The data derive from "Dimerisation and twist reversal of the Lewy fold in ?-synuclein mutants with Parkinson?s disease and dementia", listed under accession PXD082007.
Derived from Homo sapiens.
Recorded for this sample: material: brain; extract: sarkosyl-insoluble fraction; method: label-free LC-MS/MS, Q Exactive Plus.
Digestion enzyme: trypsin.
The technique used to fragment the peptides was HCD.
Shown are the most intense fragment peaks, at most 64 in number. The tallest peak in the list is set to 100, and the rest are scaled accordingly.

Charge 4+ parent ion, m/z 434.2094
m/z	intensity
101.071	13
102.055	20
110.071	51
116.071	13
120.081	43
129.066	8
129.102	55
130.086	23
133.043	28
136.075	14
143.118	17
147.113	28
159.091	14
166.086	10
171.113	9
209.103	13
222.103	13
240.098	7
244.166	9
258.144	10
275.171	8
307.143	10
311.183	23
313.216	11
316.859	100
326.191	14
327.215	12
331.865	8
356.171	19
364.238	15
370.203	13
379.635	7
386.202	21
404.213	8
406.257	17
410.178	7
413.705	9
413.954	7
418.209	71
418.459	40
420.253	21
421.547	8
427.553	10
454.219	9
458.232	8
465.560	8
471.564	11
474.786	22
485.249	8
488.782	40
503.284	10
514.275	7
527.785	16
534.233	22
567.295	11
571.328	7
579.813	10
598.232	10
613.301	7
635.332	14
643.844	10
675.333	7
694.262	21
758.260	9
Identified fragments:
| m/z | ion |
|---|---|
| 147.113 | y1 +K |
| 598.232 | y5 |
| 758.260 | y6 +C[Carbamidomethyl] |
| 379.635 | y6++ |
| 327.215 | b6++ |
| 420.253 | b7++ +W |
| 488.782 | b8++ +H |
| 326.191 | b8+++ |
| 427.553 | b11+++ +C[Carbamidomethyl]GS |
| 129.102 | y1-H2O |
| 130.086 | y1-NH3 |
| 534.233 | y5-CH4SO |
| 694.262 | y6-CH4SO |
| 418.209 | prec-CH4SO++++ |
| 110.071 | immonium H |
| 133.043 | immonium C(cam) |
| 159.091 | immonium W |
| 418.459 | prec-CH4SO++++ isotope |
First choice: RRAVGIWHC[Carbamidomethyl]GSC[Carbamidomethyl]M[Oxidation]K
Certainty: 90%
Modifications: carbamidomethylation on C9, carbamidomethylation on C12 and oxidation on M13
Formula: C71H116N26O19S3
Share of listed intensity explained: 42%
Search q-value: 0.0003
From protein: Large ribosomal subunit protein eL43 (RPL37A, P61513)
Residues: 49-62
Taxon: Homo sapiens
Observed mass: 1732.808 Da